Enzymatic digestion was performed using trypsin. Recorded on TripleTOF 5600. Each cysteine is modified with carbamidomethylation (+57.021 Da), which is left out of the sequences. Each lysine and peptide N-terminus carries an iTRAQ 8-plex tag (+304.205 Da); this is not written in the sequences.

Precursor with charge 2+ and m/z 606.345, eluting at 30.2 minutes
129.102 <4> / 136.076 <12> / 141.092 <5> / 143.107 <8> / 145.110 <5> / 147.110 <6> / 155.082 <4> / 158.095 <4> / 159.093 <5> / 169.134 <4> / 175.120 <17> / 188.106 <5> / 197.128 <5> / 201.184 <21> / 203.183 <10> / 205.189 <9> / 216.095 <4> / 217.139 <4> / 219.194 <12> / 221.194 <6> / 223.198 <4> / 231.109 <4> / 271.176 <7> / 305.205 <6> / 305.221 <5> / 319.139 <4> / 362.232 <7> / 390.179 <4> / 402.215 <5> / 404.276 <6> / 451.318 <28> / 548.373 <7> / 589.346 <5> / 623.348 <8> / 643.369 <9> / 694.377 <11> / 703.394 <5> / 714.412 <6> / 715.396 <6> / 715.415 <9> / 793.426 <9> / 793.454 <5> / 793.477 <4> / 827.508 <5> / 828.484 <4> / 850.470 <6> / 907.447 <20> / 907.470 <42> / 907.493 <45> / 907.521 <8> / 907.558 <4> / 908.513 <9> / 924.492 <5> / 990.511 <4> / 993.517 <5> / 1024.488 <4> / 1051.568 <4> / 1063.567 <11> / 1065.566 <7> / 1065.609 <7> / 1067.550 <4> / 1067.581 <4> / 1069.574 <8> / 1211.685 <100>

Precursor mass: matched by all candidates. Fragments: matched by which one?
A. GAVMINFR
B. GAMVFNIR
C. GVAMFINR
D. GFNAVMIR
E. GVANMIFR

The answer is D. How many b and y ions does each candidate match? 3 for A, 4 for B, 3 for C, 9 for D and 3 for E.

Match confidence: 99%
What each peak is: 175.120 [y1+], 589.346 [y5+], 703.394 [y6+], 850.470 [y7+], 362.232 [b1+], 623.348 [b3+], 694.377 [b4+], 793.454 [b5+], 924.492 [b6+], 158.095 [y1-NH3+], 271.176 [y2-NH3+], 402.215 [y3-NH3+], 907.470 [b6-NH3+], 1211.685 [precursor+]